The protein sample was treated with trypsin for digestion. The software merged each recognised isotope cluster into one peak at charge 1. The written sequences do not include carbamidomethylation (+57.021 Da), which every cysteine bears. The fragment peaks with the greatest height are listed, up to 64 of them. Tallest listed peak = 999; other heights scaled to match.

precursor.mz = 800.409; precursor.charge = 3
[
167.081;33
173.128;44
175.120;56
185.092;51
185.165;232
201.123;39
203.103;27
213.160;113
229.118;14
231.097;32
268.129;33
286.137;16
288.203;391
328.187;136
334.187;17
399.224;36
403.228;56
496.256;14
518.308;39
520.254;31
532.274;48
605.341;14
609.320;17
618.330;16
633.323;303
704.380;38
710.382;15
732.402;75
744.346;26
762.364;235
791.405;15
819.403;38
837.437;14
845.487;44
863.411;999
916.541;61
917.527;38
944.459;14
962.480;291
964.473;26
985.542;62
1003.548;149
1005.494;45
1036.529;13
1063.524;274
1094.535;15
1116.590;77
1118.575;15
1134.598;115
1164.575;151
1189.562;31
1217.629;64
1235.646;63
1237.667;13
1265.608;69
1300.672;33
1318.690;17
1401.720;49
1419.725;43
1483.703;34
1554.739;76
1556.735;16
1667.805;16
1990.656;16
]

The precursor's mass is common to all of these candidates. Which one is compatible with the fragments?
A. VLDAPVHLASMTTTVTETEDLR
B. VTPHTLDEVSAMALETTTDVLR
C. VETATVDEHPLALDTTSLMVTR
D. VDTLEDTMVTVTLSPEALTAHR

A: VLDAPVHLASMTTTVTETEDLR. Match counts for b and y ions: 25 for A, 5 for B, 2 for C and 2 for D.

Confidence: 0.99
Labelled peaks: 863.411 y7, 288.203 y2, 633.323 y5, 962.480 y8, 1063.524 y9, 762.364 y6, 185.165 a2, 1164.575 y10, 1003.548 b10, 328.187 b3, 1134.598 b11, 213.160 b2, 1116.590 b11-H2O, 1554.739 y14, 732.402 b7, 1265.608 y11, 1217.629 b12-H2O, 1235.646 b12, 985.542 b10-H2O, 916.541 b9, 175.120 y1, 403.228 y3, 185.092 int TT-H2O, 532.274 y4, 173.128 int TV-CO, 845.487 b8, 1419.725 b14-H2O, 518.308 int PVHLA, 201.123 int TV, 399.224 b4, 1483.703 y13, 231.097 int TE, 203.103 int TT, 744.346 y6-H2O, 609.320 b12-H2O 2+, 334.187 int PVH, 1318.690 b13-H2O, 1667.805 y15, 618.330 b12 2+, 710.382 b14-H2O 2+, 605.341 int PVHLAS, 229.118 int LD, 944.459 y8-H2O, 1036.529 y19 2+